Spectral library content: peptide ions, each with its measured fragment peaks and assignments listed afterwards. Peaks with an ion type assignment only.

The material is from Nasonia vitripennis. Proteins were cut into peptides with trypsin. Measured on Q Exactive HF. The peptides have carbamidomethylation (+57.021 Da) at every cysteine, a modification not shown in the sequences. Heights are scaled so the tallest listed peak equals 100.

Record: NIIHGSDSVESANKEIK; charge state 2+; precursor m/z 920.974
[129.102,14] [y(1)-H2O]
[130.086,2] [y(1)-NH3]
[147.113,7] [y(1)]
[195.088,3] [internal-HG]
[200.139,56] [a(2)]
[223.155,3] [internal-IH-CO]
[228.134,80] [b(2)]
[251.150,16] [internal-IH]
[260.196,19] [y(2)]
[308.172,3] [internal-IHG]
[341.218,24] [b(3)]
[371.229,16] [y(3)-H2O]
[389.239,11] [y(3)]
[397.146,7] [internal-HGSD]
[450.281,14] [a(4)]
[478.276,51] [b(4)]
[517.337,9] [y(4)]
[535.300,13] [b(5)]
[622.329,7] [b(6)]
[631.372,11] [y(5)]
[682.338,3] [y(13)²⁺]
[702.413,6] [y(6)]
[737.358,18] [b(7)]
[741.858,12] [y(14)-H2O²⁺]
[750.867,100] [y(14)²⁺]
[782.370,15] [b(15)-H2O²⁺]
[789.449,17] [y(7)]
[791.376,40] [b(15)²⁺]
[807.407,54] [y(15)²⁺]
[824.388,6] [b(8)]
[839.414,2] [b(16)-NH3²⁺]
[847.918,22] [b(16)²⁺]
[863.950,3] [y(16)²⁺]
[905.449,8] [b(9)-H2O]
[911.973,20] [precursor-H2O²⁺]
[912.465,55] [precursor-NH3²⁺]
[918.482,15] [y(8)]
[923.461,9] [b(9)]
[1017.545,2] [y(9)]
[1052.504,16] [b(10)]
[1104.593,23] [y(10)]
[1139.525,3] [b(11)]
[1192.552,3] [b(12)-H2O]
[1210.568,9] [b(12)]
[1306.649,25] [y(12)]
[1324.608,12] [b(13)]
[1345.656,7] [y(13)-H2O]
[1346.648,8] [y(13)-NH3]
[1363.667,87] [y(13)]
[1452.694,8] [b(14)]
[1482.717,2] [y(14)-H2O]
[1483.708,7] [y(14)-NH3]
[1500.724,61] [y(14)]
Confidence: 99%

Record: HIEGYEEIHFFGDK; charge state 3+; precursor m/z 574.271
[120.081,35] [imm F]
[129.102,60] [y(1)-H2O]
[130.086,40] [y(1)-NH3]
[136.076,100] [imm Y]
[147.113,55] [y(1)]
[159.077,4] [internal-EG-CO]
[187.070,8] [internal-EG]
[215.139,21] [internal-IE-CO]
[223.155,97] [a(2)]
[243.132,10] [internal-IE]
[251.149,61] [b(2)]
[259.093,5] [internal-EE]
[262.140,4] [y(2)]
[265.117,20] [internal-YE-CO]
[285.134,5] [internal-HF]
[293.111,17] [internal-YE]
[319.161,27] [y(3)]
[362.179,19] [b(3)-H2O]
[375.682,31] [y(6)²⁺]
[380.192,4] [b(3)]
[422.153,4] [internal-YEE]
[432.220,13] [y(7)²⁺]
[437.216,11] [b(4)]
[466.228,30] [y(4)]
[554.757,20] [b(9)²⁺]
[572.278,5] [a(5)]
[600.277,24] [b(5)]
[613.296,47] [y(5)]
[671.309,10] [y(11)²⁺]
[726.831,17] [y(12)-H2O²⁺]
[729.318,26] [b(6)]
[730.331,10] [b(12)²⁺]
[735.830,15] [y(12)²⁺]
[750.357,53] [y(6)]
[787.851,13] [b(13)²⁺]
[858.361,47] [b(7)]
[863.438,18] [y(7)]
[971.446,32] [b(8)]
[992.478,10] [y(8)]
[1121.522,11] [y(9)]
[1324.567,5] [y(11)-NH3]
[1341.621,5] [y(11)]
Confidence: 99%

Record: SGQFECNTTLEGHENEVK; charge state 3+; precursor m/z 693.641
[145.060,53] [b(2)]
[147.112,59] [y(1)]
[186.087,38] [internal-GQ]
[246.180,55] [y(2)]
[273.119,93] [b(3)]
[275.079,14] [internal-CN]
[290.081,11] [internal-EC]
[420.188,12] [b(4)]
[618.306,16] [y(5)]
[755.368,17] [y(6)]
[756.828,15] [y(13)-H2O²⁺]
[765.840,61] [y(13)²⁺]
[812.387,100] [y(7)]
[821.361,41] [y(14)-H2O²⁺]
[830.362,37] [y(14)²⁺]
[830.866,47] [y(14)²⁺ M+1]
[903.901,66] [y(15)²⁺]
[941.426,68] [y(8)]
[1054.505,59] [y(9)]
[1155.555,39] [y(10)]
[1256.597,12] [y(11)]
Confidence: 99%

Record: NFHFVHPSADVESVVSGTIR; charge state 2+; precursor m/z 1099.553
[175.119,5] [y(1)]
[257.141,1] [internal-FH-CO]
[285.134,6] [internal-FH]
[288.205,1] [y(2)]
[381.166,8] [b(3)-H2O]
[384.202,7] [internal-HFV]
[399.176,24] [b(3)]
[446.273,2] [y(4)]
[518.250,6] [a(4)]
[521.260,4] [internal-HFVH]
[529.218,3] [b(4)-NH3]
[533.302,3] [y(5)]
[546.244,34] [b(4)]
[617.318,7] [a(5)]
[628.288,4] [b(5)-NH3]
[632.371,3] [y(6)]
[645.313,41] [b(5)]
[708.865,1] [y(14)²⁺]
[731.443,1] [y(7)]
[754.377,14] [a(6)]
[765.344,4] [b(6)-NH3]
[768.395,3] [y(15)-H2O²⁺]
[777.395,3] [y(15)²⁺]
[782.371,40] [b(6)]
[818.473,5] [y(8)]
[900.463,6] [y(17)²⁺]
[947.513,2] [y(9)]
[960.484,1] [y(18)-NH3²⁺]
[968.996,16] [y(18)²⁺]
[1042.533,3] [y(19)²⁺]
[1046.582,13] [y(10)]
[1090.556,6] [precursor-H2O²⁺]
[1091.041,18] [precursor-NH3²⁺]
[1152.515,5] [b(10)]
[1161.612,4] [y(11)]
[1232.638,3] [y(12)]
[1319.678,6] [y(13)]
[1380.643,2] [b(12)]
[1398.725,3] [y(14)-H2O]
[1399.708,2] [y(14)-NH3]
[1416.728,100] [y(14)]
[1535.774,3] [y(15)-H2O]
[1553.788,48] [y(15)]
[1566.727,2] [b(14)]
[1652.859,17] [y(16)]
[1665.782,1] [b(15)]
[1799.927,9] [y(17)]
Confidence: 99%